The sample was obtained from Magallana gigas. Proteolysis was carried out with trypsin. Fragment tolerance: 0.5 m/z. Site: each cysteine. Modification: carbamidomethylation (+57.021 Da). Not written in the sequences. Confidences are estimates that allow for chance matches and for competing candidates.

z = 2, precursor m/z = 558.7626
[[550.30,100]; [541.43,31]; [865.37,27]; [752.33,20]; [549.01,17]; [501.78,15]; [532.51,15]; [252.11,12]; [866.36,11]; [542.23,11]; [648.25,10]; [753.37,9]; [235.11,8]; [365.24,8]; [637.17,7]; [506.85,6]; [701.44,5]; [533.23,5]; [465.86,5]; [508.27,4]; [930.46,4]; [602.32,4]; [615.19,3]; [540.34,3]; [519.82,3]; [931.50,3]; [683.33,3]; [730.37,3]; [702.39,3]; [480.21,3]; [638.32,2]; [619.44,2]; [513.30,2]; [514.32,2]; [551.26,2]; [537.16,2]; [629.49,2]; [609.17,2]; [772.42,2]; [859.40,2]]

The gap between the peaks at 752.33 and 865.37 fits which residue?
The gap equals 113.04 and corresponds to leucine or isoleucine (L/I), which has a residue mass of 113.08.

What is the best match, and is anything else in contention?
- NHIDEFWR | almost certain, 99%

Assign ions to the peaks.
235.11 = b2-NH3, 252.11 = b2, 365.24 = b3, 480.21 = b4, 501.78 = y7++, 508.27 = y3, 609.17 = b5, 752.33 = y5, 753.37 = y5 13C, 865.37 = y6, 866.36 = y6 13C

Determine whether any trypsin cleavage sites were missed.
None present.